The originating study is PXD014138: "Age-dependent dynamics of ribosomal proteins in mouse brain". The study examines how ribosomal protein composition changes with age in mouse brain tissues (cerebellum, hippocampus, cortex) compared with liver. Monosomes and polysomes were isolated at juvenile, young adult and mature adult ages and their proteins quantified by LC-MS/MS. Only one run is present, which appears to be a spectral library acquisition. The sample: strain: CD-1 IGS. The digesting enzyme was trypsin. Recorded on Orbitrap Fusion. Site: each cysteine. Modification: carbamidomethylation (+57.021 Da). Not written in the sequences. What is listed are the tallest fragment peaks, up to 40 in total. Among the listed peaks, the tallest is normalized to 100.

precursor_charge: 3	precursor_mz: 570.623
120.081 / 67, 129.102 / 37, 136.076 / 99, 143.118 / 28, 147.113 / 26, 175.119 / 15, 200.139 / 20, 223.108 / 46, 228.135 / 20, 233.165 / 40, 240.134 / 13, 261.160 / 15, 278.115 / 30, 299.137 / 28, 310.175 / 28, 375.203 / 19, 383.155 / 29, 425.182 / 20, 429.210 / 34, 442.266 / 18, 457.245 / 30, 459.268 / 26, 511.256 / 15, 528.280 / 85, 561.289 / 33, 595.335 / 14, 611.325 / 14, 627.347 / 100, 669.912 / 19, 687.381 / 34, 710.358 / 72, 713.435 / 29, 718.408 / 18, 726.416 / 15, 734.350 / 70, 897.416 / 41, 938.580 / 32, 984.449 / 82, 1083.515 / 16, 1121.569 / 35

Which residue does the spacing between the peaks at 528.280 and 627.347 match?
The gap is 99.067, which matches valine (V), residue mass 99.068.

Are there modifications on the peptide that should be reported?
None.

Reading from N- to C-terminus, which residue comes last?
K (lysine).

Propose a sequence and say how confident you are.
NAKDVVVSYYNFYK
ID confidence: 99%
Close rivals: nothing close

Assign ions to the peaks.
immonium F 120.081
y1-H2O 129.102
immonium Y 136.076
y1 147.113
int. AK 200.139
int. YN 278.115
y2 310.175
int. YNF 425.182
b4 429.210
int. KDVV 442.266
y3 457.245
b5-NH3 511.256
b5 528.280
b10-H2O++ 561.289
b6 627.347
b7 726.416
y5 734.350
y6 897.416
y7 984.449
y8 1083.515
b10-H2O 1121.569